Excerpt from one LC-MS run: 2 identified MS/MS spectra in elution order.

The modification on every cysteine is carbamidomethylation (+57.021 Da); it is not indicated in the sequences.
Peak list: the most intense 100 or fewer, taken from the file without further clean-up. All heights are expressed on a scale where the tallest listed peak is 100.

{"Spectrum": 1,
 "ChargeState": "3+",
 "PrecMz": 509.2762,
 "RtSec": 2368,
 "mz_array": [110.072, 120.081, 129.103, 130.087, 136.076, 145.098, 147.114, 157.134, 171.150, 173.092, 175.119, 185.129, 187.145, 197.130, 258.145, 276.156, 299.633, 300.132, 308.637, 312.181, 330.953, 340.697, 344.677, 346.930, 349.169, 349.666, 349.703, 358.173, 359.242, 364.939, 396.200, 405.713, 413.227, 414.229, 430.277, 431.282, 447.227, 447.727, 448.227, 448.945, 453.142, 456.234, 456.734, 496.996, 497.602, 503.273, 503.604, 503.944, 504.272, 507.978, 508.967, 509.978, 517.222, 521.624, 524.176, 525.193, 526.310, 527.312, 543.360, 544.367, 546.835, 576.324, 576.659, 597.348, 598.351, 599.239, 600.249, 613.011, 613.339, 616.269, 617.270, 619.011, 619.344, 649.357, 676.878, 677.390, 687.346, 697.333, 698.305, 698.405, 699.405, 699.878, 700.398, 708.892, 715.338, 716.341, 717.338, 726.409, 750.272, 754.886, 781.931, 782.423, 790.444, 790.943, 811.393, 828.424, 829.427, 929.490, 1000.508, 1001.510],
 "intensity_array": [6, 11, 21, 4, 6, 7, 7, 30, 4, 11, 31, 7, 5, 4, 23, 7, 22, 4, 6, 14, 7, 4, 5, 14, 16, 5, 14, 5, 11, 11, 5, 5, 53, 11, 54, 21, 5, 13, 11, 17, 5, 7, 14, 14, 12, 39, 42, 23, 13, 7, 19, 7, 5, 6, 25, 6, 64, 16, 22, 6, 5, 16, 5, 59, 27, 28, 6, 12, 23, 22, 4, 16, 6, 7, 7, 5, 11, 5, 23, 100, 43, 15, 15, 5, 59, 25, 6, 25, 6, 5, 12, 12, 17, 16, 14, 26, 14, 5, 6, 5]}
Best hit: QTDRDVITALTHR [confident, 99%]
Error: +3.9 ppm | Observed mass: 1524.807 Da
Fragment assignments: 526.310 -> y4 | 597.348 -> y5 | 715.338 -> b6 | 413.227 -> y3 | 503.604 -> p-NH3 3+ | 503.273 -> p-H2O 3+ | 175.119 -> y1 | 157.134 -> internal-AL-CO | 599.239 -> b5-NH3 | 598.351 -> y5 13C | 828.424 -> b7 | 716.341 -> b6 13C | 299.633 -> b5-H2O 2+ | 616.269 -> b5 | 349.169 -> b6-H2O 2+ | 527.312 -> y4 13C | 312.181 -> y2 | 829.427 -> b7 13C | 349.703 -> y6 2+ | 811.393 -> b7-NH3 | 687.346 -> a6 | 173.092 -> internal-TA | 414.229 -> y3 13C | 145.098 -> internal-TA-CO | 456.234 -> b8-H2O 2+ | 185.129 -> internal-AL | 110.072 -> H immonium | 717.338 -> b6 13C2 | 308.637 -> b5 2+ | 1000.508 -> b9 | 1001.510 -> b9 13C | 405.713 -> b7-H2O 2+ | 697.333 -> b6-H2O | 358.173 -> b6 2+ | 396.200 -> y3-NH3 | 300.132 -> b5-H2O 2+ 13C | 617.270 -> b5 13C | 340.697 -> y6-H2O 2+

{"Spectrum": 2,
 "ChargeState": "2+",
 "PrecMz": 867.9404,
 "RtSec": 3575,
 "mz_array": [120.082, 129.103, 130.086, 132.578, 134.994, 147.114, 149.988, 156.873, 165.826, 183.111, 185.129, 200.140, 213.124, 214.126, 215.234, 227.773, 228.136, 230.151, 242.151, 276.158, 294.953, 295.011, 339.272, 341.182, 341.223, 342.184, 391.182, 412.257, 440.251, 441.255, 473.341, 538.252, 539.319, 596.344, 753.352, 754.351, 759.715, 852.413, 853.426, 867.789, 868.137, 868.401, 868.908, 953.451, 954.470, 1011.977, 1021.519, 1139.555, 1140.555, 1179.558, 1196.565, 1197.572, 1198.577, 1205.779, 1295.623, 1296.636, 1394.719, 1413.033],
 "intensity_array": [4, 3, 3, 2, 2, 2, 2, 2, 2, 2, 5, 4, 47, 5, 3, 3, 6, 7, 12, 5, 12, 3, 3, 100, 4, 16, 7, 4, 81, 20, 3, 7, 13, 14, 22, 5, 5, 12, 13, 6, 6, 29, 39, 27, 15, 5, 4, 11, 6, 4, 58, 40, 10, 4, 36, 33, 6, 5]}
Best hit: [+42.0106]-GIQVVGWTVNTFDEK [confident, 99%]
Error: +2.2 ppm | Observed mass: 1733.866 Da
Fragment assignments: 341.182 -> b3 | 440.251 -> b4 | 1196.565 -> y10 | 213.124 -> b2 | 1197.572 -> y10 13C | 1295.623 -> y11 | 1296.636 -> y11 13C | 953.451 -> y8 | 753.352 -> y6 | 441.255 -> b4 13C | 342.184 -> b3 13C | 596.344 -> b6 | 539.319 -> b5 | 852.413 -> y7 | 242.151 -> internal-IQ | 1139.555 -> y9 | 1198.577 -> y10 13C2 | 538.252 -> y4 | 391.182 -> y3 | 1394.719 -> y12 | 1140.555 -> y9 13C | 228.136 -> internal-QV | 214.126 -> b2 13C | 276.158 -> y2 | 754.351 -> y6 13C | 185.129 -> a2 | 120.082 -> F immonium | 412.257 -> a4 | 200.140 -> internal-QV-CO | 1179.558 -> y10-NH3 | 129.103 -> y1-H2O | 130.086 -> y1-NH3 | 147.114 -> y1

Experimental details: Origin (species): Homo sapiens. Protease for the digest: trypsin. MS2 fragmentation method: HCD.